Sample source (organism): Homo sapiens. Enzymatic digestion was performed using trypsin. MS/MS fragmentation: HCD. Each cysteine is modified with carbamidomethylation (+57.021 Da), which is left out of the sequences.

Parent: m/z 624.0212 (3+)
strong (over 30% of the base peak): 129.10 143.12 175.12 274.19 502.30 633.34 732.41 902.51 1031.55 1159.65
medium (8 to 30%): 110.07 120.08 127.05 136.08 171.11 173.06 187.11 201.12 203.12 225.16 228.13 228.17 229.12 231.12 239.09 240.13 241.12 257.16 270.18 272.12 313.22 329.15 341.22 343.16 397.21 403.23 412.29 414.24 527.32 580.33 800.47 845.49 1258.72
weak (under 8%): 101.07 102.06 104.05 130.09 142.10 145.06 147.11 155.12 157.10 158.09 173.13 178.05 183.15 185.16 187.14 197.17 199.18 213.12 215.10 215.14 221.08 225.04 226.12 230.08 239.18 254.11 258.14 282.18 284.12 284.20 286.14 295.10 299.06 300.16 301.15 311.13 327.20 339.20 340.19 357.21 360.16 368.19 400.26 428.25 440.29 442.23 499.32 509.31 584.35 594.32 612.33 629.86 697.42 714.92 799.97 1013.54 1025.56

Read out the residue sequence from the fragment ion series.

The 3+ precursor ion, m/z 624.0212, has neutral mass 1869.042 Da.

Series: y; read from: C-terminus; start: water plus a proton (19.018):
y1 175.12: +156.10 = R
y2 274.19: +99.07 = V
y3 403.23: +129.04 = E
y4 502.30: +99.07 = V
y5 633.34: +131.04 = M
y6 732.41: +99.07 = V
y7 845.49: +113.08 = L/I
y8 902.51: +57.02 = G
y9 1031.55: +129.04 = E
y10 1159.65: +128.10 = K
y11 1258.72: +99.07 = V
Mass difference, last y ion to MH+: 611.33 = residues left unassigned

Beginning at a proton (1.007), read the b ions from the N-terminus:
b2 173.06: +172.05 = a gap that may be D + G (this step gives no order)
b3 272.12: +99.06 = V
b4 329.15: +57.03 = G
b5 442.23: +113.08 = L/I
b7 612.33: +170.10 = a gap that may be A + V, or G + L/I (this step gives no order)
b(n) 1025.56: +413.23 = residues left unassigned

These steps get as far as [gap 172.05]VGL[gap 170.10]VKEGLVMVEVR, leaving the gaps open. Each L may be isoleucine.

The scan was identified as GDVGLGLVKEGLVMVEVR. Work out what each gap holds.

172.05 Da is GD, whose residues add up to 172.048.
170.10 Da is GL, whose residues add up to 170.106.
The peptide's calculated mass is 1869.039 Da.

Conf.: near certain
Peak identities: 129.10 [int VG-CO] | 633.34 [y5] | 274.19 [y2] | 1031.55 [y9] | 902.51 [y8] | 502.30 [y4] | 732.41 [y6] | 175.12 [y1] | 1159.65 [y10] | 143.12 [int GL-CO] | 171.11 [int GL] | 228.13 [int GLG] | 403.23 [y3] | 228.17 [int VK] | 329.15 [b4] | 580.33 [y10^2+] | 187.11 [int DV-CO] | 201.12 [int VE-CO] | 203.12 [int VM-CO] | 272.12 [b3] | 341.22 [int GLGL] | 173.06 [b2] | 414.24 [a5] | 845.49 [y7] | 1258.72 [y11] | 270.18 [int VGL] | 229.12 [int VE] | 231.12 [int VM] | 240.13 [int KE-H2O] | 800.47 [y15^2+ isotope] | 257.16 [y2-NH3] | 104.05 [immonium M] | 442.23 [b5] | 158.09 [y1-NH3] | 284.20 [int LGL] | 157.10 [int VG] | 428.25 [int KEGL] | 799.97 [y15^2+] | 1013.54 [y9-H2O] | 714.92 [y13^2+] | 1025.56 [b11] | 327.20 [int VGLG] | 102.06 [immonium E] | 301.15 [a4] | 360.16 [int MVE] | 145.06 [a2] | 311.13 [b4-H2O] | 357.21 [int VKE] | 258.14 [int KE] | 300.16 [int EGL] | 629.86 [y11^2+] | 215.10 [int DV] | 254.11 [b3-H2O] | 339.20 [int VKE-H2O] | 612.33 [b7]